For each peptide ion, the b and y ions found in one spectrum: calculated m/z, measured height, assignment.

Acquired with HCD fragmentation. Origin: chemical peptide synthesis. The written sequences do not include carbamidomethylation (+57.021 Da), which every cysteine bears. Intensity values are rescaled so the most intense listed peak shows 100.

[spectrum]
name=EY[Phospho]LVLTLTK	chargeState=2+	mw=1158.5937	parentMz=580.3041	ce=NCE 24
│ Peak m/z │ Relative intensity │ Annotation │
│ 147.113 │ 9 │ y1 │
│ 248.160 │ 25 │ y2 │
│ 361.245 │ 38 │ y3 │
│ 373.080 │ 11 │ b2 │
│ 462.292 │ 71 │ y4 │
│ 486.164 │ 10 │ b3 │
│ 575.376 │ 100 │ y5 │
│ 585.232 │ 9 │ b4 │
│ 674.445 │ 28 │ y6 │
│ 698.316 │ 2 │ b5 │
│ 787.529 │ 20 │ y7 │
│ 799.364 │ 2 │ b6 │
│ 1030.558 │ 2 │ y8 │

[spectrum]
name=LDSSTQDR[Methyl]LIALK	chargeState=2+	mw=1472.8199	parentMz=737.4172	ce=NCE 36
│ Peak m/z │ Relative intensity │ Annotation │
│ 147.113 │ 100 │ y1 │
│ 229.118 │ 68 │ b2 │
│ 260.197 │ 51 │ y2 │
│ 316.150 │ 13 │ b3 │
│ 331.234 │ 43 │ y3 │
│ 444.318 │ 7 │ y4 │
│ 459.220 │ 11 │ b8²⁺ │
│ 515.762 │ 10 │ b9²⁺ │
│ 536.330 │ 3 │ y9²⁺ │
│ 623.362 │ 32 │ y11²⁺ │
│ 680.875 │ 17 │ y12²⁺ │
│ 727.519 │ 28 │ y6 │
│ 842.546 │ 13 │ y7 │
│ 917.432 │ 30 │ b8 │
│ 970.604 │ 22 │ y8 │
│ 1030.516 │ 48 │ b9 │
│ 1071.652 │ 38 │ y9 │
│ 1143.600 │ 27 │ b10 │
│ 1158.684 │ 24 │ y10 │
│ 1214.638 │ 65 │ b11 │
│ 1245.716 │ 30 │ y11 │
│ 1327.722 │ 22 │ b12 │
│ 1360.743 │ 13 │ y12 │

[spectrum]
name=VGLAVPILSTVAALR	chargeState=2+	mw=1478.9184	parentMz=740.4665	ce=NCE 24
│ Peak m/z │ Relative intensity │ Annotation │
│ 270.181 │ 4 │ b3 │
│ 341.218 │ 29 │ b4 │
│ 440.287 │ 31 │ b5 │
│ 520.827 │ 10 │ y10²⁺ │
│ 570.361 │ 3 │ y11²⁺ │
│ 630.393 │ 3 │ y6 │
│ 717.425 │ 6 │ y7 │
│ 763.508 │ 2 │ b8 │
│ 830.509 │ 3 │ y8 │
│ 850.540 │ 1 │ b9 │
│ 1040.646 │ 100 │ y10 │
│ 1139.715 │ 4 │ y11 │
│ 1210.752 │ 2 │ y12 │

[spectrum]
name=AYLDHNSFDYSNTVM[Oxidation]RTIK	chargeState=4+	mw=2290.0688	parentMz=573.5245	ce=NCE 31
│ Peak m/z │ Relative intensity │ Annotation │
│ 147.113 │ 29 │ y1 │
│ 235.108 │ 52 │ b2 │
│ 260.197 │ 7 │ y2 │
│ 361.245 │ 5 │ y3 │
│ 382.228 │ 5 │ y6²⁺ │
│ 401.180 │ 2 │ b7²⁺ │
│ 432.752 │ 7 │ y7²⁺ │
│ 489.774 │ 12 │ y8²⁺ │
│ 517.346 │ 5 │ y4 │
│ 532.228 │ 2 │ b9²⁺ │
│ 533.290 │ 26 │ y9²⁺ │
│ 610.293 │ 60 │ y15³⁺ │
│ 614.821 │ 48 │ y10²⁺ │
│ 648.635 │ 43 │ y16³⁺ │
│ 664.381 │ 14 │ y5 │
│ 672.335 │ 48 │ y11²⁺ │
│ 686.330 │ 100 │ y17³⁺ │
│ 740.685 │ 33 │ y18³⁺ │
│ 745.869 │ 14 │ y12²⁺ │
│ 763.449 │ 12 │ y6 │
│ 789.385 │ 19 │ y13²⁺ │
│ 801.353 │ 12 │ b7 │
│ 846.406 │ 31 │ y14²⁺ │
│ 864.497 │ 7 │ y7 │
│ 914.936 │ 7 │ y15²⁺ │
│ 972.449 │ 7 │ y16²⁺ │
│ 978.540 │ 7 │ y8 │
│ 1063.448 │ 5 │ b9 │
│ 1065.572 │ 5 │ y9 │

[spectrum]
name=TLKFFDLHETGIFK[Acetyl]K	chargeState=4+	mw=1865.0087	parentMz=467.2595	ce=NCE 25
│ Peak m/z │ Relative intensity │ Annotation │
│ 147.113 │ 4 │ y1 │
│ 215.139 │ 7 │ b2 │
│ 232.647 │ 24 │ y3²⁺ │
│ 289.189 │ 3 │ y4²⁺ │
│ 317.218 │ 22 │ y2 │
│ 319.189 │ 1 │ b5²⁺ │
│ 464.287 │ 99 │ y3 │
│ 490.302 │ 3 │ b4 │
│ 501.274 │ 4 │ y8²⁺ │
│ 501.774 │ 7 │ b8²⁺ │
│ 551.300 │ 14 │ y13³⁺ │
│ 557.816 │ 5 │ y9²⁺ │
│ 566.295 │ 6 │ b9²⁺ │
│ 577.371 │ 3 │ y4 │
│ 588.994 │ 13 │ y14³⁺ │
│ 615.330 │ 8 │ y10²⁺ │
│ 616.819 │ 8 │ b10²⁺ │
│ 634.392 │ 6 │ y5 │
│ 645.330 │ 100 │ b11²⁺ │
│ 688.864 │ 5 │ y11²⁺ │
│ 701.872 │ 10 │ b12²⁺ │
│ 735.440 │ 2 │ y6 │
│ 752.398 │ 6 │ b6 │
│ 762.398 │ 10 │ y12²⁺ │
│ 864.483 │ 2 │ y7 │
│ 865.482 │ 2 │ b7 │

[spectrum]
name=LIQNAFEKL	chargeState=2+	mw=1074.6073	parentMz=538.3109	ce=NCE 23
│ Peak m/z │ Relative intensity │ Annotation │
│ 132.102 │ 3 │ y1 │
│ 227.175 │ 46 │ b2 │
│ 260.197 │ 15 │ y2 │
│ 355.234 │ 14 │ b3 │
│ 389.239 │ 7 │ y3 │
│ 425.227 │ 30 │ y7²⁺ │
│ 469.277 │ 3 │ b4 │
│ 472.764 │ 8 │ b8²⁺ │
│ 481.769 │ 11 │ y8²⁺ │
│ 536.308 │ 13 │ y4 │
│ 540.314 │ 9 │ b5 │
│ 607.345 │ 8 │ y5 │
│ 687.382 │ 4 │ b6 │
│ 721.388 │ 29 │ y6 │
│ 816.425 │ 11 │ b7 │
│ 849.446 │ 100 │ y7 │
│ 944.520 │ 4 │ b8 │
│ 962.531 │ 8 │ y8 │

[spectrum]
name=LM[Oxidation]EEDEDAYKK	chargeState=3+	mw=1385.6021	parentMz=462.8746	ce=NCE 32
│ Peak m/z │ Relative intensity │ Annotation │
│ 147.113 │ 79 │ y1 │
│ 219.639 │ 5 │ y3²⁺ │
│ 255.158 │ 41 │ y4²⁺ │
│ 261.127 │ 63 │ b2 │
│ 275.208 │ 100 │ y2 │
│ 312.671 │ 17 │ y5²⁺ │
│ 377.193 │ 11 │ y6²⁺ │
│ 390.169 │ 27 │ b3 │
│ 434.706 │ 9 │ y7²⁺ │
│ 438.271 │ 92 │ y3 │
│ 509.308 │ 93 │ y4 │
│ 519.212 │ 23 │ b4 │
│ 563.749 │ 8 │ y9²⁺ │
│ 624.335 │ 82 │ y5 │
│ 634.239 │ 31 │ b5 │
│ 637.266 │ 18 │ y10²⁺ │
│ 753.378 │ 30 │ y6 │
│ 868.405 │ 59 │ y7 │
│ 878.308 │ 4 │ b7 │
│ 997.447 │ 32 │ y8 │
│ 1126.490 │ 7 │ y9 │

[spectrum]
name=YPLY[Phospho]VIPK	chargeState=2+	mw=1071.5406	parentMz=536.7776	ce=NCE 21
│ Peak m/z │ Relative intensity │ Annotation │
│ 147.113 │ 3 │ y1 │
│ 244.166 │ 27 │ y2 │
│ 261.123 │ 12 │ b2 │
│ 357.250 │ 1 │ y3 │
│ 374.207 │ 3 │ b3 │
│ 406.720 │ 6 │ y6²⁺ │
│ 455.246 │ 100 │ y7²⁺ │
│ 617.237 │ 2 │ b4 │
│ 699.348 │ 7 │ y5 │
│ 716.305 │ 4 │ b5 │
│ 812.432 │ 23 │ y6 │
│ 829.390 │ 26 │ b6 │
│ 909.485 │ 11 │ y7 │
│ 926.442 │ 2 │ b7 │

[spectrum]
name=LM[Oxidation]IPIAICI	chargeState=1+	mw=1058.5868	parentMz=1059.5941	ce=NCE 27
│ Peak m/z │ Relative intensity │ Annotation │
│ 261.127 │ 34 │ b2 │
│ 292.133 │ 13 │ y2 │
│ 374.211 │ 48 │ b3 │
│ 405.217 │ 8 │ y3 │
│ 471.264 │ 12 │ b4 │
│ 476.254 │ 4 │ y4 │
│ 584.348 │ 18 │ b5 │
│ 655.385 │ 96 │ b6 │
│ 686.391 │ 100 │ y6 │
│ 768.469 │ 57 │ b7 │
│ 799.475 │ 23 │ y7 │
│ 928.499 │ 15 │ b8 │
│ 946.510 │ 4 │ y8 │

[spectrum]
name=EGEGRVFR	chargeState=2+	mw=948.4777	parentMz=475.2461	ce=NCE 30
│ Peak m/z │ Relative intensity │ Annotation │
│ 175.119 │ 44 │ y1 │
│ 187.071 │ 10 │ b2 │
│ 265.122 │ 2 │ b5²⁺ │
│ 317.693 │ 80 │ y5²⁺ │
│ 322.187 │ 26 │ y2 │
│ 382.214 │ 2 │ y6²⁺ │
│ 410.725 │ 100 │ y7²⁺ │
│ 421.256 │ 26 │ y3 │
│ 529.237 │ 4 │ b5 │
│ 628.305 │ 3 │ b6 │
│ 775.373 │ 20 │ b7 │

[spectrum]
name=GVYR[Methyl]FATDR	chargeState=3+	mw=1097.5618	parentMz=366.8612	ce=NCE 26
│ Peak m/z │ Relative intensity │ Annotation │
│ 157.097 │ 4 │ b2 │
│ 175.119 │ 9 │ y1 │
│ 390.212 │ 3 │ y6²⁺ │
│ 391.194 │ 4 │ y3 │
│ 462.231 │ 2 │ y4 │
│ 462.732 │ 5 │ b8²⁺ │
│ 471.743 │ 100 │ y7²⁺ │
│ 521.277 │ 1 │ y8²⁺ │
│ 609.299 │ 5 │ y5 │

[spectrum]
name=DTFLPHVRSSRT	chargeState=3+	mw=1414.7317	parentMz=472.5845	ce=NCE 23
│ Peak m/z │ Relative intensity │ Annotation │
│ 217.082 │ 16 │ b2 │
│ 364.150 │ 10 │ b3 │
│ 421.733 │ 1 │ y7²⁺ │
│ 470.260 │ 100 │ y8²⁺ │
│ 477.234 │ 4 │ b4 │
│ 526.802 │ 40 │ y9²⁺ │
│ 600.336 │ 96 │ y10²⁺ │

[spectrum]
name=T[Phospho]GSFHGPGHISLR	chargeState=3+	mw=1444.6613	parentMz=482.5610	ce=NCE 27
│ Peak m/z │ Relative intensity │ Annotation │
│ 175.119 │ 8 │ y1 │
│ 244.663 │ 3 │ y4²⁺ │
│ 288.203 │ 5 │ y2 │
│ 313.193 │ 26 │ y5²⁺ │
│ 375.235 │ 91 │ y3 │
│ 390.230 │ 25 │ y7²⁺ │
│ 418.741 │ 78 │ y8²⁺ │
│ 479.682 │ 4 │ b9²⁺ │
│ 487.270 │ 72 │ y9²⁺ │
│ 488.319 │ 100 │ y4 │
│ 560.804 │ 50 │ y10²⁺ │
│ 604.320 │ 23 │ y11²⁺ │
│ 625.378 │ 8 │ y5 │
│ 632.831 │ 44 │ y12²⁺ │
│ 682.399 │ 7 │ y6 │
│ 779.452 │ 15 │ y7 │
│ 836.474 │ 27 │ y8 │